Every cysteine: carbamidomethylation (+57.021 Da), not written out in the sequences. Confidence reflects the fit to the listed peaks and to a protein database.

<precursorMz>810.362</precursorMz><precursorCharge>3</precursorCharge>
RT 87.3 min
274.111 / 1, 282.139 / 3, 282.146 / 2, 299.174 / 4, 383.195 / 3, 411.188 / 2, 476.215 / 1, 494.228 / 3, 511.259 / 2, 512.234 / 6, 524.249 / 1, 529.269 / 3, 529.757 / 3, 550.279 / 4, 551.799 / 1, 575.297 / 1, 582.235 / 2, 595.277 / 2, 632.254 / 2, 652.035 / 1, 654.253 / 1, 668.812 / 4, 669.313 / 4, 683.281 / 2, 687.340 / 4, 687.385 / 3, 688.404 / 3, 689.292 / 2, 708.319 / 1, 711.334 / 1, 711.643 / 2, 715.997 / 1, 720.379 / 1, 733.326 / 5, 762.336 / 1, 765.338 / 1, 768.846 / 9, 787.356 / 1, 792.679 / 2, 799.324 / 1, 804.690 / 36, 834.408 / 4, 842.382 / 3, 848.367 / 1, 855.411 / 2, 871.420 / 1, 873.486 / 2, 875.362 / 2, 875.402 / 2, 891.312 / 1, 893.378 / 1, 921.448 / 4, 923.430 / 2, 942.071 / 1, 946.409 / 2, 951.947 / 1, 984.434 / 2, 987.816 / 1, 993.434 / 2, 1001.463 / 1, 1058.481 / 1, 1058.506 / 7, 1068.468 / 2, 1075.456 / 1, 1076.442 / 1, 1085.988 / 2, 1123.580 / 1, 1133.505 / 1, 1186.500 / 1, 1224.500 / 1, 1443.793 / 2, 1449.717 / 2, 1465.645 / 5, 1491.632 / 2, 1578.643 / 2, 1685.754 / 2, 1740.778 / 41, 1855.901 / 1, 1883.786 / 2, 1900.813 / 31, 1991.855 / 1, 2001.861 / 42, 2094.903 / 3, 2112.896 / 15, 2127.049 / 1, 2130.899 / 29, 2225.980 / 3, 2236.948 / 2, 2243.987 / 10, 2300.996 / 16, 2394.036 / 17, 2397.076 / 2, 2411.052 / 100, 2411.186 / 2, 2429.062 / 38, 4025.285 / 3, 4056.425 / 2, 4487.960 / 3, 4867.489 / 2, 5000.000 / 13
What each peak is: 282.146 is b3-NH3, 299.174 is b3, 411.188 is b4-NH3, 511.259 is b5-H2O, 512.234 is b5-NH3, 529.269 is b5, 529.757 is y8^2+, 550.279 is y4, 595.277 is y9^2+, 668.812 is y10^2+, 669.313 is y10^2+ 13C, 687.340 is y5, 689.292 is b6, 733.326 is y11^2+, 768.846 is y12^2+, 804.690 is parent-NH3^3+, 834.408 is y6, 842.382 is y13^2+, 875.362 is b8-H2O, 893.378 is b8, 921.448 is y7, 946.409 is b9-H2O, 1058.506 is y8, 1075.456 is b10-H2O, 1076.442 is b10-NH3, 1465.645 is y11, 1491.632 is b13-NH3, 1578.643 is b14-NH3, 1740.778 is y14, 1883.786 is y15-NH3, 1900.813 is y15, 2001.861 is y16, 2112.896 is y17-H2O, 2130.899 is y17, 2225.980 is y18-H2O, 2236.948 is b19-H2O, 2243.987 is y18, 2300.996 is y19, 2429.062 is parent
Call: QGLETCGFAEFMHSFHMLMR [very high]
Chemical formula: C106H157N29O29S4; Intensity explained: 61%; Bond coverage: 16 of 19; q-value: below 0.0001; Precursor neutral mass: 2428.064 Da

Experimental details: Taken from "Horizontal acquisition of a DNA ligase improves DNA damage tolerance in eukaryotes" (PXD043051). Species sampled: Adineta vaga. Sample conditions: material: whole animal soluble protein extract. The protease here was trypsin. Instrument of acquisition: timsTOF Pro.